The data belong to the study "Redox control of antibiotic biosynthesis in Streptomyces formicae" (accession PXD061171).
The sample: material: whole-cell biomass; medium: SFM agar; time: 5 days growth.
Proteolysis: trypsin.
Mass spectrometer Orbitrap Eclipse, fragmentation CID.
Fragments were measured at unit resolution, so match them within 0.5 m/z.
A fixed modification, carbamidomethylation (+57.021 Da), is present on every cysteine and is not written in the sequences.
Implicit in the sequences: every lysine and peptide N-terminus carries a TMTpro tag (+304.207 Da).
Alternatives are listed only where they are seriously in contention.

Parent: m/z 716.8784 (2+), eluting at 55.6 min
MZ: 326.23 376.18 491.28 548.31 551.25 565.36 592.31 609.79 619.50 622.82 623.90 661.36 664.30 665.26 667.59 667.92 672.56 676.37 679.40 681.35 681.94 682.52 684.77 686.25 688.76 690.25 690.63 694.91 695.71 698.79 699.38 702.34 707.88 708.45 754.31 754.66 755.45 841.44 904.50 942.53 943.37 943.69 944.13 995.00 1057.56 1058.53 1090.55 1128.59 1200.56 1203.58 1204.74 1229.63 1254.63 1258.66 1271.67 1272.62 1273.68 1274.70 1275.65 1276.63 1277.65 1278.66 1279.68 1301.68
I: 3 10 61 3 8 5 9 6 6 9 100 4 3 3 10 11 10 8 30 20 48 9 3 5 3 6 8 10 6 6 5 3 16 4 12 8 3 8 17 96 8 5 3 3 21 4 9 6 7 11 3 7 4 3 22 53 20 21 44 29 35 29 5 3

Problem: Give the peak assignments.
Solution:
m/z 326.23: y3-NH3
m/z 376.18: b1
m/z 491.28: b2
m/z 592.31: b3
m/z 623.90: b9++
m/z 661.36: b4-H2O
m/z 672.56: b10++
m/z 679.40: b4
m/z 707.88: p-H2O++
m/z 754.31: y7
m/z 841.44: y8
m/z 904.50: b7
m/z 942.53: y9
m/z 943.37: y9 isotope
m/z 1057.56: y10
m/z 1058.53: y10 isotope
m/z 1090.55: b8
m/z 1229.63: b9-NH3

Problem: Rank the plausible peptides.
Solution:
1. ADTSPGAWRPA - almost certain